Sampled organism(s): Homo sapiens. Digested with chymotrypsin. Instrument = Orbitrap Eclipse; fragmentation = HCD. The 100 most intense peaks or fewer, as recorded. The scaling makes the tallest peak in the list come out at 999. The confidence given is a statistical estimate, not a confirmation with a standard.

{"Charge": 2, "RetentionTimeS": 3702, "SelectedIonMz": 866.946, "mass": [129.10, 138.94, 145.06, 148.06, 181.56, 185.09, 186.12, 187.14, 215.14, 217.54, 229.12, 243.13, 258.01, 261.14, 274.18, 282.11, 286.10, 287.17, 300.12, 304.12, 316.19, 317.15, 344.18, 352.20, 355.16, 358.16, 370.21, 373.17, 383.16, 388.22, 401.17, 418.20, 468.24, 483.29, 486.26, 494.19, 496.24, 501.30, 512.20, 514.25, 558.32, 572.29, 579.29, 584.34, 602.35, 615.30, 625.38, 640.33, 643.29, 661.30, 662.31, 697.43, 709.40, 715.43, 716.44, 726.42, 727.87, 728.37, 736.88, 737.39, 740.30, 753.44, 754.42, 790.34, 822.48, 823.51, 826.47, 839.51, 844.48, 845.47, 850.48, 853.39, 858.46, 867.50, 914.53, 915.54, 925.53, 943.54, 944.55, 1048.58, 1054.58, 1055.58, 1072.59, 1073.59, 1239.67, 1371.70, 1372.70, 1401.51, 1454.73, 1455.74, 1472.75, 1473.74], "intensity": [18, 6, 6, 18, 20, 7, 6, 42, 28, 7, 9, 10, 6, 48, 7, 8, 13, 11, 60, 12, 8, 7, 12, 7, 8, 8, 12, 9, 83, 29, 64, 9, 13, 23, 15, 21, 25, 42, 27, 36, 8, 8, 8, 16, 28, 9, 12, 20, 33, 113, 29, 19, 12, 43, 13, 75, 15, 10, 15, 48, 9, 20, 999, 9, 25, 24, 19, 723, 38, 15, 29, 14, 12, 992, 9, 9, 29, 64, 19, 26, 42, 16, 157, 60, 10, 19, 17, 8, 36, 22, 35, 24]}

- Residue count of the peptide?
  It contains 16 residues.

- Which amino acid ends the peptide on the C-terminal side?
  E (glutamate).

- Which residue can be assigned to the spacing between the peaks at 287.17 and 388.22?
  Observed difference: 101.05. Matching residue: threonine (T). Residue mass: 101.05.

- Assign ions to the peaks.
  148.06  y1
261.14  y2
661.30  y6
790.34  y7
287.17  b3
388.22  b4
501.30  b5
602.35  b6
715.43  b7
844.48  b8
943.54  b9
1072.59  b10
1371.70  b13
1472.75  b14
736.88  b14(2+)
243.13  y2-H2O
344.18  y3-H2O
643.29  y6-H2O
370.21  b4-H2O
483.29  b5-H2O
584.34  b6-H2O
697.43  b7-H2O
826.47  b8-H2O
925.53  b9-H2O
1054.58  b10-H2O
1454.73  b14-H2O
727.87  b14-H2O(2+)
915.54  a9
282.11  internal PSD-H2O
286.10  internal SDT-H2O
300.12  internal PSD
304.12  internal SDT
316.19  internal TIT
358.16  internal EVE
401.17  internal PSDT
514.25  internal PSDTI
662.31  y6 M+1
716.44  b7 M+1
728.37  b14-H2O(2+) M+1
944.55  b9 M+1
1055.58  b10-H2O M+1
1073.59  b10 M+1
1372.70  b13 M+1
1455.74  b14-H2O M+1
1473.74  b14 M+1

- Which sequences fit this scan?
  TGKTITLEVEPSDTIE (confidence 0.99)